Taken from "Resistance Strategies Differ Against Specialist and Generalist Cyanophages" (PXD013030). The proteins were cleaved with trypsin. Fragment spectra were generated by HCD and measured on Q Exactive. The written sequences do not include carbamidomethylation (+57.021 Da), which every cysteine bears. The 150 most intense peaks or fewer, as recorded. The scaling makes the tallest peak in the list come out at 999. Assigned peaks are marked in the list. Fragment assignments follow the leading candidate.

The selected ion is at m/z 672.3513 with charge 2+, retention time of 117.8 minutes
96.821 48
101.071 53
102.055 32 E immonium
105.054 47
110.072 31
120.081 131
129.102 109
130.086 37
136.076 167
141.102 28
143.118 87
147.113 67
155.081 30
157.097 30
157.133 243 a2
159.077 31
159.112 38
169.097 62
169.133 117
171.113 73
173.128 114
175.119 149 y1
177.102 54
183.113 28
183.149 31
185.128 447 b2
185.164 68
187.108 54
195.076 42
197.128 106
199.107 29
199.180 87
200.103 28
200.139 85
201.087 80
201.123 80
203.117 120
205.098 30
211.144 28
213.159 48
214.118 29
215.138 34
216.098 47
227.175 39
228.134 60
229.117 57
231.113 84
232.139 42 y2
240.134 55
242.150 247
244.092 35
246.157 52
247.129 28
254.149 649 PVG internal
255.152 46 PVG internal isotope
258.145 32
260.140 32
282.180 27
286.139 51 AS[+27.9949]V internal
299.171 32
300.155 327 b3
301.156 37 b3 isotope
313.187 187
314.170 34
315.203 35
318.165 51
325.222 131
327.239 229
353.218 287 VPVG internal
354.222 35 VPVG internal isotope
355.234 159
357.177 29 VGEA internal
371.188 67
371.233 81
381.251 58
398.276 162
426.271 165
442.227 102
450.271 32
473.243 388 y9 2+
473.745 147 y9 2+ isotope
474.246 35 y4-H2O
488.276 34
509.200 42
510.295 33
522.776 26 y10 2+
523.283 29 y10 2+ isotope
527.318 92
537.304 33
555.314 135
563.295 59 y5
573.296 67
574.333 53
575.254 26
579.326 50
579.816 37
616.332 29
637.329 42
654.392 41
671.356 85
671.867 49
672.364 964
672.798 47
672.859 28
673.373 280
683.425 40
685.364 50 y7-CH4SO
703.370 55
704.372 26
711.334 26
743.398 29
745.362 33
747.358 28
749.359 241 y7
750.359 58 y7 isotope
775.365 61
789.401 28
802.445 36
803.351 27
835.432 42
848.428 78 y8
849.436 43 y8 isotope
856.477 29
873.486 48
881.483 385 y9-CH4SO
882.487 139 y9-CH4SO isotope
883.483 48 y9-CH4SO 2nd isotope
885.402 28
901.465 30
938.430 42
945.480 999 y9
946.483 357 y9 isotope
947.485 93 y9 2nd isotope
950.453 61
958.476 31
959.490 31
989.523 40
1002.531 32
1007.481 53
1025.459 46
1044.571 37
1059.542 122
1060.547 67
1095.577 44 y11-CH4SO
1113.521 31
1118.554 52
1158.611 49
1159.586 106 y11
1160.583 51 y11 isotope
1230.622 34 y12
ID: IAS[+27.9949]VPVGEAM[+15.9949]LGR
Confidence in the match: strong, 85%
Molecular formula: C57H98N16O19S
Calculated monoisotopic mass: 1342.6915 Da
Precursor mass error: -2.6 ppm
Matched intensity: 42%
Bond coverage: 9 of 12
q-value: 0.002
Neutral mass: 1342.688 Da